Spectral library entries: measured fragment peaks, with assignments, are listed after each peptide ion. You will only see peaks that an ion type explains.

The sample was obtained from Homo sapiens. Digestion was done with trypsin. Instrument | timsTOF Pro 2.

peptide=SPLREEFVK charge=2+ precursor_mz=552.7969
454.277	4	b4
509.289	5	y8^2
583.313	4	b5
633.319	4	y5-H2O
684.364	15	a6
695.338	5	b6-NH3
712.360	62	b6
807.446	4	y6
831.431	28	a7
842.407	7	b7-NH3
859.426	71	b7
920.503	5	y7
930.497	31	a8
958.494	33	b8
1104.600	100	prec
P(correct): 0.90

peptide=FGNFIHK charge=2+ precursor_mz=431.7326
319.141	7	b3
358.194	7	y6^2
397.249	11	y3
544.318	10	y4
658.360	44	y5
715.384	100	y6
P(correct): 0.95

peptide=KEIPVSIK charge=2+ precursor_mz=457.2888
347.226	26	y3
397.243	10	internal-IPVS
446.293	16	y4
448.774	10	prec-NH3^2
543.347	100	y5
550.321	10	b5-NH3
567.340	9	b5
654.382	33	b6
656.431	80	y6
739.464	14	a7
767.461	8	b7
785.473	86	y7
P(correct): 0.99